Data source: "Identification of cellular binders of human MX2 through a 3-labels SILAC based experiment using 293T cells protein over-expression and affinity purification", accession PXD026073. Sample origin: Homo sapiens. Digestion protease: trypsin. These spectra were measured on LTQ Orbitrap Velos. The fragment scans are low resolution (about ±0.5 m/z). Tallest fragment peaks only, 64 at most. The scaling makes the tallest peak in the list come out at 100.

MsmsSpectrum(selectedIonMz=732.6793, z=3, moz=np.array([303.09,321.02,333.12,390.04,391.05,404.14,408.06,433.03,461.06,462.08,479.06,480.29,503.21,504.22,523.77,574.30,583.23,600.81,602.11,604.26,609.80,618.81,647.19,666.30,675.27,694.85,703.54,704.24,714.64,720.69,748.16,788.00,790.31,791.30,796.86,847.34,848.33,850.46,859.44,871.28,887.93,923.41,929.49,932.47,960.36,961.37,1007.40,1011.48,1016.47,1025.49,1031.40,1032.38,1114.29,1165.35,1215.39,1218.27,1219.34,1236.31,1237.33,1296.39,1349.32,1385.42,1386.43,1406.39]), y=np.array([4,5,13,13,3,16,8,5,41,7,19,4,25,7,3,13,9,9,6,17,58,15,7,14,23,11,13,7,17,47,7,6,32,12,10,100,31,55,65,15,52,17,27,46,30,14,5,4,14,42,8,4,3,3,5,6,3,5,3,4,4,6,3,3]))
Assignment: [Acetyl]-YDSAPATDGSGTALGWTVAWK
Confidence: fairly confident, 85%
Close rivals: none of these, doubtful, 15%
Explained intensity: 85% | Bonds covered: 15 of 20 | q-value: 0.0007 | Protein match: Streptavidin (P22629) | Residues: 84-104 | Species: Streptomyces avidinii | Observed mass: 2195.016 Da
Fragment assignments: 333.12 is y2 | 404.14 is y3 | 503.21 is y4 | 604.26 is y5 | 790.31 is y6 | 847.34 is y7 | 960.36 is y8 | 1031.40 is y9 | 859.44 is y17++ | 321.02 is b2 | 408.06 is b3 | 479.06 is b4 | 647.19 is b6 | 748.16 is b7 | 1007.40 is b10 | 1165.35 is b12 | 583.23 is b12++ | 1236.31 is b13 | 618.81 is b13++ | 675.27 is b14++ | 1406.39 is b15 | 703.54 is b15++ | 796.86 is b16++ | 932.47 is b19++ | 1025.49 is b20++ | 850.46 is y17-H2O++ | 929.49 is y19-H2O++ | 390.04 is b3-H2O | 461.06 is b4-H2O | 523.77 is b11-H2O++ | 574.30 is b12-H2O++ | 609.80 is b13-H2O++ | 666.30 is b14-H2O++ | 694.85 is b15-H2O++ | 887.93 is b18-H2O++ | 923.41 is b19-H2O++ | 1016.47 is b20-H2O++ | 391.05 is b3-H2O iso1 | 462.08 is b4-H2O iso1 | 791.30 is y6 iso1 | 848.33 is y7 iso1 | 961.37 is y8 iso1 | 1032.38 is y9 iso1 | 1237.33 is b13 iso1